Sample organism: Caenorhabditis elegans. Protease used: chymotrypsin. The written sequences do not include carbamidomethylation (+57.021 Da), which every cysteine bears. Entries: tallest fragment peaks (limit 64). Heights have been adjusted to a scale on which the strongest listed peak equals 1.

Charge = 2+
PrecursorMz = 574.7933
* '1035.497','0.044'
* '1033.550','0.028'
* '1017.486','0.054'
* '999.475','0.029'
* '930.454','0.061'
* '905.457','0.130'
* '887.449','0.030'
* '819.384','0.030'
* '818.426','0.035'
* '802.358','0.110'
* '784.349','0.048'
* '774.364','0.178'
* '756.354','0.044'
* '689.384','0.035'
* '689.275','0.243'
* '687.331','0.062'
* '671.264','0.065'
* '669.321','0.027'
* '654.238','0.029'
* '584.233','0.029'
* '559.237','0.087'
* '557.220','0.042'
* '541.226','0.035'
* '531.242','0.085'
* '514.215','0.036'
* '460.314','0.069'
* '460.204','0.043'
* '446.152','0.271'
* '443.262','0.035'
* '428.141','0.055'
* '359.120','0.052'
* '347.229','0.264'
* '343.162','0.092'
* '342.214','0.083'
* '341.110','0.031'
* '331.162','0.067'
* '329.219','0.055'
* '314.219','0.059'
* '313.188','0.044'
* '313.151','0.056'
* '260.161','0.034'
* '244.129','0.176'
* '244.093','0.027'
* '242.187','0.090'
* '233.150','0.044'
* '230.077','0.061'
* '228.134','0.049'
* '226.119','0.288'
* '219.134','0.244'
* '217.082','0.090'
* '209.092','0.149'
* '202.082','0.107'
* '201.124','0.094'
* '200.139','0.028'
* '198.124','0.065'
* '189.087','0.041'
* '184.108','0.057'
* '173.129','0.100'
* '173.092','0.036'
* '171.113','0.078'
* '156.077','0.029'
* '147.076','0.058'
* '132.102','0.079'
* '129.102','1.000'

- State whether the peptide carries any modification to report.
  No, nothing to report.

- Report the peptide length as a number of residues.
  Number of residues: 10.

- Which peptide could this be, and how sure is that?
  1) DKSENDIKSL, probability 0.99

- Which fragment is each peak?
  - y1, 132.102
- y2-H2O, 201.124
- y2, 219.134
- b2-H2O, 226.119
- b2, 244.129
- b3-H2O, 313.151
- y3-H2O, 329.219
- b3, 331.162
- internal-END-H2O, 341.110
- internal-NDI, 343.162
- y3, 347.229
- internal-END, 359.120
- internal-SEND, 446.152
- b4, 460.204
- y4, 460.314
- b5-NH3, 557.220
- b6-H2O, 671.264
- b6, 689.275
- y6, 689.384
- a7, 774.364
- b7-H2O, 784.349
- b7, 802.358
- y7, 818.426
- y8-H2O, 887.449
- y8, 905.457
- b8, 930.454
- b9-H2O, 999.475
- b9, 1017.486
- y9, 1033.550

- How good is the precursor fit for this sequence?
  0.0 ppm, based on a calculated m/z of 574.7933.

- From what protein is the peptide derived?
  Probable 26S proteasome regulatory subunit 10B (rpt-4, O17071), residues 58 to 67.

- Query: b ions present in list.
  b2, b3, b4, b6, b7, b8 and b9.

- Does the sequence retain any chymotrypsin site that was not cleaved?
  There are none.